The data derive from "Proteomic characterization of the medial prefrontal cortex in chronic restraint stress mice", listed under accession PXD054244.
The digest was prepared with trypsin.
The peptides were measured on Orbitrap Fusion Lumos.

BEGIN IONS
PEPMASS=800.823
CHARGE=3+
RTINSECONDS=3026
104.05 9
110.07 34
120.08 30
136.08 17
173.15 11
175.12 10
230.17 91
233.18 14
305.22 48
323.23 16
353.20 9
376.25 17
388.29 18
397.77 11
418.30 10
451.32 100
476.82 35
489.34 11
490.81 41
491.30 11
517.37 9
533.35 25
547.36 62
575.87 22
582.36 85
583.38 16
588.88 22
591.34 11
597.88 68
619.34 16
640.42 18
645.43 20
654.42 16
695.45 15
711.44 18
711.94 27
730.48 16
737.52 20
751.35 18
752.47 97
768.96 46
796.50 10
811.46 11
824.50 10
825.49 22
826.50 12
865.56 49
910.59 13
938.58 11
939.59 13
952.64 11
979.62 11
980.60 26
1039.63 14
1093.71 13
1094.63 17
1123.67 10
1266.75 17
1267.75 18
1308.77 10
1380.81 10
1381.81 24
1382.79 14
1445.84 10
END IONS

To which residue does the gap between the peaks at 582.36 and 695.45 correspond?
The gap equals 113.09 and corresponds to leucine or isoleucine (L/I), which has a residue mass of 113.08.

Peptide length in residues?
It contains 13 residues.

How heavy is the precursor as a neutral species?
That works out to 2399.447 Da: (m/z − 1.00728) × 3.

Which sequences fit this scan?
[TMTpro]-K[TMTpro]GWLTINNIGIMK[TMTpro]
How sure: 90%

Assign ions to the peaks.
y1: 451.32
y2: 582.36
y3: 695.45
y4: 752.47
y5: 865.56
b1: 737.52
b2++: 397.77
b3++: 490.81
b4: 1093.71
b4++: 547.36
b5++: 597.88
b6++: 654.42
b7++: 711.44
b5-H2O++: 588.88
Imm-M: 104.05
cleaved tag: 305.22

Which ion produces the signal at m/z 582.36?
At m/z 582.36: y2, corresponding to the last 2 residues (MK), charge 1+.

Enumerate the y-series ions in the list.
y1, y2, y3, y4 and y5.

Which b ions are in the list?
b1, b2, b3, b4, b5, b6 and b7.